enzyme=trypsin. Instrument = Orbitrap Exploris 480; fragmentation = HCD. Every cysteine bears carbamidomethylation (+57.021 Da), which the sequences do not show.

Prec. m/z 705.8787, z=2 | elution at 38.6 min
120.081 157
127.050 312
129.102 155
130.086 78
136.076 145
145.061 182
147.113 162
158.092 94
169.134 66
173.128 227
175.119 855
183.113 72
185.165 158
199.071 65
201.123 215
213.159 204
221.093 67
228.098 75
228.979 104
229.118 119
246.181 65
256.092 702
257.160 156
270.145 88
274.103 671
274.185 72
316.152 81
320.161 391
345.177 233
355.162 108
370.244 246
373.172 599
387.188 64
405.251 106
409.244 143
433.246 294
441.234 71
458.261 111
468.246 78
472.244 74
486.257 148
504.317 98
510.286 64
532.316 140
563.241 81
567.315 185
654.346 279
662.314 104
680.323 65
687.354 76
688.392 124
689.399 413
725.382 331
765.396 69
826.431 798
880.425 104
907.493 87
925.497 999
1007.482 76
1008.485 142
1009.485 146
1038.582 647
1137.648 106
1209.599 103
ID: GSEVIVTASGTYVK
Certainty: 99%
Monoisotopic mass: 1409.7402 Da
Precursor mass error: +1.9 ppm
Explained intensity: 64%
Matched peaks: 127.050 [b2-H2O], 129.102 [y1-H2O], 130.086 [y1-NH3], 136.076 [imm(Y)], 145.061 [b2], 147.113 [y1], 173.128 [VT-CO internal], 183.113 [VT-H2O internal], 185.165 [VI-CO internal], 201.123 [VT internal], 213.159 [VI internal], 229.118 [EV internal], 246.181 [y2], 256.092 [b3-H2O], 274.103 [b3], 316.152 [SEV internal], 345.177 [a4], 355.162 [b4-H2O], 373.172 [b4], 409.244 [y3], 458.261 [a5], 468.246 [b5-H2O], 486.257 [b5], 510.286 [y4], 567.315 [y5], 654.346 [y6], 725.382 [y7], 826.431 [y8], 907.493 [y9-H2O], 925.497 [y9], 1038.582 [y10], 1137.648 [y11]